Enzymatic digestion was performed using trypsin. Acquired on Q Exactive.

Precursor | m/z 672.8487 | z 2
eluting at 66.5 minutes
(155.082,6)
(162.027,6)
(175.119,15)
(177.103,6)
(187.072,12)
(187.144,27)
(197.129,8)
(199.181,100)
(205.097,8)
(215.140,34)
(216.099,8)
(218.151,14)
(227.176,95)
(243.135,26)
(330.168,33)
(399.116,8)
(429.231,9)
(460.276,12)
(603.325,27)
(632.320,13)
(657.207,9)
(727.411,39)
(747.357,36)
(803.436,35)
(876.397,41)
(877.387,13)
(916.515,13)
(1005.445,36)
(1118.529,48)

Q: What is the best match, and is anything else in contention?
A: ILLEEN(deam)GDEIAK (0.98)

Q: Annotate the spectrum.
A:
a2: 199.181
internal LE-CO: 215.140
y2: 218.151
b2: 227.176
internal LE: 243.135
y4: 460.276
y6: 632.320
y7: 747.357
y8: 876.397
y9: 1005.445
y10: 1118.529

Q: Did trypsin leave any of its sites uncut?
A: Zero.

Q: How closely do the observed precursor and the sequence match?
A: The error is +0.6 ppm, given a calculated m/z of 672.8483.